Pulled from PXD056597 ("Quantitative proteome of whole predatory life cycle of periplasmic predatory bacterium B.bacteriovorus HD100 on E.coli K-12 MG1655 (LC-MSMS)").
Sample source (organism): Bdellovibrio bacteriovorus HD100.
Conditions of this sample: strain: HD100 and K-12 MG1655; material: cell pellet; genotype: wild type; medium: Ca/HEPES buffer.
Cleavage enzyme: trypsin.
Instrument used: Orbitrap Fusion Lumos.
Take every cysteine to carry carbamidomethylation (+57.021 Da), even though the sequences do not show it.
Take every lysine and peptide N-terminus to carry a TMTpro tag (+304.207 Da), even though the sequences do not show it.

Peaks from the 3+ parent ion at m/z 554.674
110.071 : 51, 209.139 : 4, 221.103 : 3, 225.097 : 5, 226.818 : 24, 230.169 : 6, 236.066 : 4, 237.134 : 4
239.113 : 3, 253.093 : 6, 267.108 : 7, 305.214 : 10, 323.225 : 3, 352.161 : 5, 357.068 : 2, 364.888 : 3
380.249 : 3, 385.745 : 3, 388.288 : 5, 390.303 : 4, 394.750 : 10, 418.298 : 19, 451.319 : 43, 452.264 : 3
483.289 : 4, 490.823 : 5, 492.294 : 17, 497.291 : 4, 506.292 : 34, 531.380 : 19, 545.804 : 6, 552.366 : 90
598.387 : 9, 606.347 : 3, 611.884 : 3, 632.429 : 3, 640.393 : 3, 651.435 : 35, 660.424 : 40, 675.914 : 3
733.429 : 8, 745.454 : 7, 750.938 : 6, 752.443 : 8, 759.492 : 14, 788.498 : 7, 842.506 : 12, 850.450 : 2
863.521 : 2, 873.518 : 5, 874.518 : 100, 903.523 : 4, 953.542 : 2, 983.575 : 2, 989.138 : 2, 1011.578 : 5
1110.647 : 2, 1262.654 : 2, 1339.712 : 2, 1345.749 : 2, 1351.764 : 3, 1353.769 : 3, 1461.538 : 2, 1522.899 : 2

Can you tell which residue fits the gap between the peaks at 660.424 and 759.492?
They sit 99.068 apart, and that matches valine (V) (residue mass 99.068).

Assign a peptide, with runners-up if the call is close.
1. LIEVDHVTK - 99%

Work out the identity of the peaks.
m/z 451.319: y1
m/z 552.366: y2
m/z 651.435: y3
m/z 788.498: y4
m/z 394.750: y4^2
m/z 903.523: y5
m/z 452.264: y5^2
m/z 418.298: b1
m/z 531.380: b2
m/z 660.424: b3
m/z 759.492: b4
m/z 874.518: b5
m/z 1011.578: b6
m/z 506.292: b6^2
m/z 1110.647: b7
m/z 606.347: b8^2
m/z 385.745: y4-18^2
m/z 497.291: b6-18^2
m/z 390.303: a1
m/z 632.429: a3
m/z 209.139: int HV-28
m/z 225.097: int DH-28
m/z 237.134: int HV
m/z 253.093: int DH
m/z 352.161: int VDH
m/z 110.071: Imm-H
m/z 305.214: whole tag

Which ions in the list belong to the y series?
y1, y2, y3, y4 and y5.

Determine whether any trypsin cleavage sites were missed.
None present.

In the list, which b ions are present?
b1, b2, b3, b4, b5, b6, b7 and b8.